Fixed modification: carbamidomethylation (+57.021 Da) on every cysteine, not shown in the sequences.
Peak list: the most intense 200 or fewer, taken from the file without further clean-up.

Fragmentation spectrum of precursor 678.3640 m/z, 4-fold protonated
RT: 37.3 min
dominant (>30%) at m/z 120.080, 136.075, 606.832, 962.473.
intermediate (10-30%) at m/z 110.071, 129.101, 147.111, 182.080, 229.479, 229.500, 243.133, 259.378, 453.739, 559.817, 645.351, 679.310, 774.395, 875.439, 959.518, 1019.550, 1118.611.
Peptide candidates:
1. RHQEIIELVQAQGFVSTEELVER (confidence 90%)
Mods: none
Elemental formula: C118H192N34O39
Precursor mass error: +6.7 ppm
Share of listed intensity explained: 62%
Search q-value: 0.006
Protein match: Transcriptional regulator, DeoR family (VC_A0940, Q9KL10)
Measured neutral mass: 2709.427 Da
Order taken from the database: R1-E7, Q10-V15, E19-R23
Fragment annotation:
imm(F) 120.080
y8 962.473
y5 645.351
b9++ 559.817
b8 1019.550
y7 875.439
b9 1118.611
internal-EI 243.133
y6 774.395
b7++ 453.739
imm(H) 110.071

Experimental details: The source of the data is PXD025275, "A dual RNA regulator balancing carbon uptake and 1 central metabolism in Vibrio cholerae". The sample was taken from Vibrio cholerae O1 biovar El Tor str. N16961. Recorded for this sample: material: cell lysate immunoprecipitate; genotype: wild type with SPA-tagged vcdP over-expression plasmid; treatment: anti-FLAG pull-down; medium: LB; time: mid-log phase. Digested with trypsin. Tandem mass spectra were obtained on Q Exactive Plus by means of HCD fragmentation.